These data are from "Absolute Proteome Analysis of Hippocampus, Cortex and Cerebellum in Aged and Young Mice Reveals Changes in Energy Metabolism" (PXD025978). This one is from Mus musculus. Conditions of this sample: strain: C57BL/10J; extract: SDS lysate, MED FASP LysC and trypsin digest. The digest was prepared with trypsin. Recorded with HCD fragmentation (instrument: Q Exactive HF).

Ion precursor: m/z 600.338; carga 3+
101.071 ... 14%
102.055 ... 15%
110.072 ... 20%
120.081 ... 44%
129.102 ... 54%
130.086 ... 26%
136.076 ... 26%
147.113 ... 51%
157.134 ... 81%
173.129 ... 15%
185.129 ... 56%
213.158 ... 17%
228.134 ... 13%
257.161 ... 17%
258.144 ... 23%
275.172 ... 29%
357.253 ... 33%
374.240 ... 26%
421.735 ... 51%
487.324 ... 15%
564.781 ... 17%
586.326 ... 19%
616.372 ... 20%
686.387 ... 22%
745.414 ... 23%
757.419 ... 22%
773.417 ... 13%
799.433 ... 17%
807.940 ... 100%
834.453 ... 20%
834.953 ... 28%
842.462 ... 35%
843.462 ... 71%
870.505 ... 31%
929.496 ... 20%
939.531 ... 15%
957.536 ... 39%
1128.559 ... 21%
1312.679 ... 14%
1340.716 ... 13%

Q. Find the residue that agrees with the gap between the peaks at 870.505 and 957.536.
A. Taking the difference yields 87.031, in agreement with serine (S), residue mass 87.032.

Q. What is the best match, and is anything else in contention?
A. LATVRITDSPEEIVQK [99%]

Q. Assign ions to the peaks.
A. 101.07 Q immonium, 102.06 E immonium, 129.10 y1-18, 130.09 y1-17, 147.11 y1, 157.13 a2, 185.13 b2, 213.16 internal-IV, 228.13 internal-VQ, 257.16 y2-18, 258.14 y2-17, 275.17 y2, 374.24 y3, 421.74 y7(2+), 487.32 y4, 564.78 y10-17(2+), 616.37 y5, 745.41 y6, 757.42 y13(2+), 799.43 y14-17(2+), 807.94 y14(2+), 834.45 y15-18(2+), 834.95 y15-17(2+), 842.46 y7, 843.46 y15(2+), 870.51 b8, 929.50 y8, 939.53 b9-18, 957.54 b9, 1312.68 b12